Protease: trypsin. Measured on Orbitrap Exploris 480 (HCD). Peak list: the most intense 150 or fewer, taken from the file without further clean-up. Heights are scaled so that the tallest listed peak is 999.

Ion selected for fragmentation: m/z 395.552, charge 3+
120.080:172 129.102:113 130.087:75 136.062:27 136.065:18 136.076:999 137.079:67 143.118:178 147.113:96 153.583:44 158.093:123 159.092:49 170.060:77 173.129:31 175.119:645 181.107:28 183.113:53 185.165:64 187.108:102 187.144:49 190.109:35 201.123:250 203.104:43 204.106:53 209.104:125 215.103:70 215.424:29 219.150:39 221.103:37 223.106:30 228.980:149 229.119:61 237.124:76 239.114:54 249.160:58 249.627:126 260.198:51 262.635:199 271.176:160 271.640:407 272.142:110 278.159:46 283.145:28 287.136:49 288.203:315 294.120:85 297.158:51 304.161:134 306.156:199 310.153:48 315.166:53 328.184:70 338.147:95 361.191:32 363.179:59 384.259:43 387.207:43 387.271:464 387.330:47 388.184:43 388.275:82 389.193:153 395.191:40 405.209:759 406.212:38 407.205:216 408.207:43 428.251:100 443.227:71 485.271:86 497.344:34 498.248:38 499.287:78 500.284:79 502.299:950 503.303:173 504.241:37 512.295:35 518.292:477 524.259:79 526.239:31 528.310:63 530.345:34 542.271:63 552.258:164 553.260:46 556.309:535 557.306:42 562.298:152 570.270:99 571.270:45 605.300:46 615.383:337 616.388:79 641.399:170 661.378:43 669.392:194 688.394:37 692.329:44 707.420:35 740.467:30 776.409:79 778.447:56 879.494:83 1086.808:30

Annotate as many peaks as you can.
[(136.076, "Imm-Y"), (137.079, "Imm-Y+i"), (153.583, "b3(2+)"), (158.093, "y1-NH3"), (175.119, "y1"), (181.107, "int. AH-CO"), (187.108, "int. DV-CO"), (201.123, "int. LD-CO"), (204.106, "b4(2+)"), (209.104, "int. AH"), (215.103, "int. DV"), (221.103, "int. HT-H2O"), (229.119, "int. LD"), (239.114, "int. HT"), (271.176, "y2-NH3"), (278.159, "a3"), (288.203, "y2"), (306.156, "b3"), (310.153, "int. AHT"), (328.184, "int. LDV"), (387.271, "y3"), (388.275, "y3+i"), (389.193, "b4-H2O"), (407.205, "b4"), (408.207, "b4+i"), (485.271, "y4-NH3"), (502.299, "y4"), (503.303, "y4+i"), (542.271, "a5"), (552.258, "b5-H2O"), (553.260, "b5-H2O+i"), (570.270, "b5"), (571.270, "b5+i"), (615.383, "y5"), (616.388, "y5+i"), (778.447, "y6"), (879.494, "y7")]

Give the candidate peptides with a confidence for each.
PAHTYLDVIR
How sure: very high, 99%
Alternative assignments: none

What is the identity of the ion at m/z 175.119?
That's y1 at m/z 175.119, in other words the last residue (R), charge 1+.